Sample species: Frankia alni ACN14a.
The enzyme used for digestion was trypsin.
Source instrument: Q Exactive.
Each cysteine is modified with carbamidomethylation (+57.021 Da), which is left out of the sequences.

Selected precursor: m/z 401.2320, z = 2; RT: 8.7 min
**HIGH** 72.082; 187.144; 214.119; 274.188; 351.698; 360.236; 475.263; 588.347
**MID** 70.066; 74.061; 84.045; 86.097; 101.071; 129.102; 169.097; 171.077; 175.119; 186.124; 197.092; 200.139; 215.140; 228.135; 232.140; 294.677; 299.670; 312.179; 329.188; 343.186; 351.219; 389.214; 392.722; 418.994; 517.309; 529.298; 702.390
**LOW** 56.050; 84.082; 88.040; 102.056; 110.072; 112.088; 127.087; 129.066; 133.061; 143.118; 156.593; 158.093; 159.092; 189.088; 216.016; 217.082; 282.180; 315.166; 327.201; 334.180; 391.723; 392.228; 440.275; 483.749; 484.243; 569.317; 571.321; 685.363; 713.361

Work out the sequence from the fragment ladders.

At charge 2+, a precursor m/z of 401.2320 gives a neutral mass of 800.449 Da.

y series, C-terminal end first, starting from the mass of water plus a proton (19.018):
y1 175.119: +156.101 = R
y2 232.140: +57.021 = G
y3 360.236: +128.096 = K
y4 475.263: +115.027 = D
y5 588.347: +113.084 = L/I
y6 702.390: +114.043 = N
Spacing between the final y ion and MH+: 99.07 = V

Here is the b series, read from the N-terminus and starting from a proton (1.007):
b2 214.119: +213.112 = a gap, perhaps G + R, or N + V
b3 327.201: +113.082 = L/I

matched_peptide = VNLDKGR; calculated_mass = 800.450 Da. The masses do not tell L from I, so that choice is not read from the ladders.

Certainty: 0.99
Fragment annotation:
ion	m/z
y(1)	175.119
y(2)	232.140
y(3)	360.236
y(4)	475.263
y(5)	588.347
y(5)++	294.677
y(6)	702.390
y(6)++	351.698
b(2)	214.119
b(3)	327.201
y(1)-NH3	158.093
y(5)-NH3	571.321
y(6)-NH3	685.363
y(6)-NH3++	343.186
b(2)-NH3	197.092
a(2)	186.124
precursor-H2O++	392.228
precursor-NH3++	392.722
internal NL-CO	200.139
internal NL	228.135
imm(V)	72.082
imm(K-NH3)	84.082
imm(L/I)	86.097
imm(D)	88.040
imm(R-NH3)	112.088